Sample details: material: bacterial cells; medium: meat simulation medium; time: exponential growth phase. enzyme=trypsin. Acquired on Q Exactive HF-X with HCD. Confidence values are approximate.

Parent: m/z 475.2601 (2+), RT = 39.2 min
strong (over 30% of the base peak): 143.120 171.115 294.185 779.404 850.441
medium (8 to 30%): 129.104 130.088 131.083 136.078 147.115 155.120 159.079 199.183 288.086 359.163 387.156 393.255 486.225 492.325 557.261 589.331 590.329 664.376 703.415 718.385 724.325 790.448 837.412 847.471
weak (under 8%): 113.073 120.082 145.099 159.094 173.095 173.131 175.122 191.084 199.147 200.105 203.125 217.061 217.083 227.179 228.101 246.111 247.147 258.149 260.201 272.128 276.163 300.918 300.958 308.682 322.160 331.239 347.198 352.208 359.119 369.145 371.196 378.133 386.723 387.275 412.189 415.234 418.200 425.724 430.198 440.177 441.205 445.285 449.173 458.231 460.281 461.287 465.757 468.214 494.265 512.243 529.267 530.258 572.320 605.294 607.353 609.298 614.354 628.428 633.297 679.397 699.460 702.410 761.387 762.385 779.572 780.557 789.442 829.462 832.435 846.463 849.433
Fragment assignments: 120.082 = imm(F) | 129.104 = y1-18 | 130.088 = y1-17 | 143.120 = a2 | 147.115 = y1 | 171.115 = b2 | 199.147 = int VV | 247.147 = int VF | 258.149 = a3 | 272.128 = int GDV | 288.086 = int N[Deamidated]GD | 294.185 = y2 | 371.196 = int GDVV | 387.156 = int N[Deamidated]GDV | 393.255 = y3 | 425.724 = y8(2+) | 492.325 = y4 | 529.267 = a6 | 557.261 = b6 | 590.329 = y5-17 | 607.353 = y5 | 664.376 = y6 | 761.387 = y7-18 | 779.404 = y7 | 832.435 = y8-18 | 850.441 = y8
Assignment: VAN[Deamidated]GDVVFK (confident)
Calculated monoisotopic mass: 948.4916 Da | Precursor mass error: +14.7 ppm | Intensity explained: 54% | Bond coverage: 8 of 8